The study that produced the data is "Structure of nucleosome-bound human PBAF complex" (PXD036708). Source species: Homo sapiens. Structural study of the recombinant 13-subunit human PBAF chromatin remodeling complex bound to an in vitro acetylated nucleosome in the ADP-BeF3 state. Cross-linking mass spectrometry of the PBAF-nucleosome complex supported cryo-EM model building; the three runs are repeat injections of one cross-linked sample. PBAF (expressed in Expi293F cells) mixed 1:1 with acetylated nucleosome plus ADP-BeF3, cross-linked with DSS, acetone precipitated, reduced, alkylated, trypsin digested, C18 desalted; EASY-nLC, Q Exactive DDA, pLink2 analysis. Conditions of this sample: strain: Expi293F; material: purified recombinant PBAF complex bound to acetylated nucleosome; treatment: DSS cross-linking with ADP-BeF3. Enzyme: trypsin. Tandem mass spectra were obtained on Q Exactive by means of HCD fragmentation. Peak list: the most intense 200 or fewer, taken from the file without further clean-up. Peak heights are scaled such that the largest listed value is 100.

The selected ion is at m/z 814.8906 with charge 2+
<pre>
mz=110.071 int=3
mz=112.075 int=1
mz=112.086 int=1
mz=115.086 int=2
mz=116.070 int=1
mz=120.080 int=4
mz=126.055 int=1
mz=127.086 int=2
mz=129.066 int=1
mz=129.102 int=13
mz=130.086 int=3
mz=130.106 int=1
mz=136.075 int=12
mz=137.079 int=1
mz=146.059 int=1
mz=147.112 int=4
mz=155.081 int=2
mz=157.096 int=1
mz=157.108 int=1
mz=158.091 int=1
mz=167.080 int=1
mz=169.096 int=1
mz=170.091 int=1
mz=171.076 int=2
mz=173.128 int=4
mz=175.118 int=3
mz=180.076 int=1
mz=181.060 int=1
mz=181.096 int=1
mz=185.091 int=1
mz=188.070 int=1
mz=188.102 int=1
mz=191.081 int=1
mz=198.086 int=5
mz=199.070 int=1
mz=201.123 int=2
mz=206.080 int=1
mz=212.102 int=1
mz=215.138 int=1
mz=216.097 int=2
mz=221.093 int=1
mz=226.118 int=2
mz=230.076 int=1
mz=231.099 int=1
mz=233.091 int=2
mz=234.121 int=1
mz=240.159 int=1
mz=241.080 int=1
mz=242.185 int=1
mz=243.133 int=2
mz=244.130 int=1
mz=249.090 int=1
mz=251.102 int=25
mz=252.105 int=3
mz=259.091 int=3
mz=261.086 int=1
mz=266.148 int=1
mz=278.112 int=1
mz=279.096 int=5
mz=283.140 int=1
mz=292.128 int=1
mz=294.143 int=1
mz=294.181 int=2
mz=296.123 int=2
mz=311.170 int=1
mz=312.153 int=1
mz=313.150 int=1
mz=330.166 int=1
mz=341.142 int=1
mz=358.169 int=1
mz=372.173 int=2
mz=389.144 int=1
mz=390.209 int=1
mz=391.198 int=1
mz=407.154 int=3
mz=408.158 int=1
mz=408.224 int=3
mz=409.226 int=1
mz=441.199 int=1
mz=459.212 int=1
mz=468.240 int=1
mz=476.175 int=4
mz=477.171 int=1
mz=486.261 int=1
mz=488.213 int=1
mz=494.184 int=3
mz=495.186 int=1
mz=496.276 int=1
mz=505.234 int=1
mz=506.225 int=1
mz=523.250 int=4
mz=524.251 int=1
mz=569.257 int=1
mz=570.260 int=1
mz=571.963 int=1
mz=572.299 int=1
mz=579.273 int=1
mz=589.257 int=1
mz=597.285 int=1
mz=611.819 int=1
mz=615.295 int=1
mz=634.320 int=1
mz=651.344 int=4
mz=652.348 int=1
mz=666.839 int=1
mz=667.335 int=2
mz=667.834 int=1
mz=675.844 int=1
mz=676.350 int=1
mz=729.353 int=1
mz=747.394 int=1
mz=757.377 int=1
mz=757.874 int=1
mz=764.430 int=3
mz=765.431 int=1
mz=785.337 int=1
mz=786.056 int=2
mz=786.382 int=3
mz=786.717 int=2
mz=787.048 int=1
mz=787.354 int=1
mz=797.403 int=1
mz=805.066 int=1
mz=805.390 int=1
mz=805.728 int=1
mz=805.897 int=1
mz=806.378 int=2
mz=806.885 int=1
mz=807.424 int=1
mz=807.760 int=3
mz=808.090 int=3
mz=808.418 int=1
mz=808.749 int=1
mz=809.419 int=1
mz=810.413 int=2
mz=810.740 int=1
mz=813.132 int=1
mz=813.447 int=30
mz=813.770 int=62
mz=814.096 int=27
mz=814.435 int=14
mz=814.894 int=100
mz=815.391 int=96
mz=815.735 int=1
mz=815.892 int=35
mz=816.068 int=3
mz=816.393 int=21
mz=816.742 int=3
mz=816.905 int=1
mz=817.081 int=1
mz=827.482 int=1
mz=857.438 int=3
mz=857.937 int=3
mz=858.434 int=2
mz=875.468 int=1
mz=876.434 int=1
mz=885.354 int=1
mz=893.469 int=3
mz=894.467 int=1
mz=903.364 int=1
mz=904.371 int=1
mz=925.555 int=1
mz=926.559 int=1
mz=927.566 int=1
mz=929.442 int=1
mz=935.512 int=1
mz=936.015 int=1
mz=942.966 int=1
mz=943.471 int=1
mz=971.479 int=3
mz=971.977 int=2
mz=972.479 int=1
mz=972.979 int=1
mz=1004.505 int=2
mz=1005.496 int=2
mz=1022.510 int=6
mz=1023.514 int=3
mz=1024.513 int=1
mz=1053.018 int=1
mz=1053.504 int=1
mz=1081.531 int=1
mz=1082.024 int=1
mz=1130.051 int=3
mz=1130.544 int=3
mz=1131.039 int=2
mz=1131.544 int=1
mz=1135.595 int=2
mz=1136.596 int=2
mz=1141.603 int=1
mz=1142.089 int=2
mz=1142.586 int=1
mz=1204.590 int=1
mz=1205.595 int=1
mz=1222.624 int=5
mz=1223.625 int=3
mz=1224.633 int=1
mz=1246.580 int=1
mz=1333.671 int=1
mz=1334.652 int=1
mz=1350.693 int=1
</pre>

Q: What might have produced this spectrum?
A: DYQSIEELKDNFK
Reliability: 99%

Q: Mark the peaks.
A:
814.894  prec(2+)
815.391  prec(2+) M+1
815.892  prec(2+) M+2
251.102  a2
816.393  prec(2+) M+3
129.102  y1-H2O
136.075  Y immonium
1022.510  y8
1222.624  y10
279.096  b2
198.086  int(QS-H2O)
147.112  y1
173.128  int(SI-CO)
476.175  b4-H2O
523.250  y4
120.080  F immonium
651.344  y5
407.154  b3
259.091  int(EE)
1023.514  y8 M+1
252.105  a2 M+1
1223.625  y10 M+1
893.469  y7
408.224  y3
130.086  y1-NH3
764.430  y6
494.184  b4
1135.595  y9
201.123  int(SI)
216.097  int(QS)
294.181  y2
806.378  prec-NH3(2+)
667.335  y11-NH3(2+)
1004.505  y8-H2O
243.133  int(IE)
1136.596  y9 M+1
372.173  int(IEE)
230.076  int(DN)
757.377  y12(2+)
390.209  y3-H2O
242.185  int(LK)
806.885  prec-NH3(2+) M+1
292.128  int(YQ)
330.166  int(SIE)
894.467  y7 M+1
215.138  int(IE-CO)
1224.633  y10 M+2
666.839  y11-H2O(2+)
589.257  b5-H2O
652.348  y5 M+1
667.834  y11-NH3(2+) M+1
765.431  y6 M+1
241.080  int(EE-H2O)
524.251  y4 M+1
389.144  b3-H2O
506.225  y4-NH3
312.153  int(SIE-H2O)
675.844  y11(2+)
1024.513  y8 M+2
634.320  y5-NH3
188.102  int(QS-CO)
757.874  y12(2+) M+1
137.079  Y immonium M+1
391.198  y3-NH3
1205.595  y10-NH3
505.234  y4-H2O
244.130  int(KD)
130.106  y1-H2O M+1
676.350  y11(2+) M+1
231.099  int(EE-CO)
409.226  y3 M+1
261.086  b2-H2O
611.819  y10(2+)
747.394  y6-NH3
408.158  b3 M+1
495.186  b4 M+1
358.169  int(KDN)
1350.693  y11

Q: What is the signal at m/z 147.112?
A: m/z 147.112, ion y1, the last residue (K), charge 1+.

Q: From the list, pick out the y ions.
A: y1, y2, y3, y4, y5, y6, y7, y8, y9, y10, y11 and y12.

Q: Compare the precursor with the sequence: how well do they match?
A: The error is -3.9 ppm relative to the theoretical m/z of 814.8938.

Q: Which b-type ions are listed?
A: b2, b3 and b4.